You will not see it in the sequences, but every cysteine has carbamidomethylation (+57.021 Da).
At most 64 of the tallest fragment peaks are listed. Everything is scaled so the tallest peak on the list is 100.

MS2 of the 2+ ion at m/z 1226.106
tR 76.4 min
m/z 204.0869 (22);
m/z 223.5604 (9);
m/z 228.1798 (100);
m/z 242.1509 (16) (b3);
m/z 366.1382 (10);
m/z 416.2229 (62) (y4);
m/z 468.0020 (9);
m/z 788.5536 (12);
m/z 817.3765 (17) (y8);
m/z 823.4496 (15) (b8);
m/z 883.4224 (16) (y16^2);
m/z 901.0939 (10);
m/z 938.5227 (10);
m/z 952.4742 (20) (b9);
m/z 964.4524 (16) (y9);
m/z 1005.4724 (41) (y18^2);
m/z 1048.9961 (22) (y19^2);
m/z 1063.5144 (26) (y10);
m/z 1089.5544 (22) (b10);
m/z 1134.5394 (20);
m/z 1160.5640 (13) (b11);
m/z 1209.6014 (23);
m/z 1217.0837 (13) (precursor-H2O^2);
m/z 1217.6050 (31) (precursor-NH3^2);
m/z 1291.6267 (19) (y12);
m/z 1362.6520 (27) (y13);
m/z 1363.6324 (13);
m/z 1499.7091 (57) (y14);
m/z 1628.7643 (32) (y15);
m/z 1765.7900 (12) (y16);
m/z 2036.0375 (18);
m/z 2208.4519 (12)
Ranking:
1. ALGISPFHEHAEVVFTANDSGPR	almost certain
PTMs: none; Chemical formula: C109H163N31O34; Explained intensity: 64%; Cleavages seen: 12 of 22; Protein: Transthyretin (TTR, P02766); Protein's organism: Homo sapiens; Precursor neutral mass: 2450.197 Da

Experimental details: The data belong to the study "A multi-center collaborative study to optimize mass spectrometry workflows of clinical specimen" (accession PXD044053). This sample is of Homo sapiens origin. Protease for the digest: trypsin. The fragmentation method was HCD.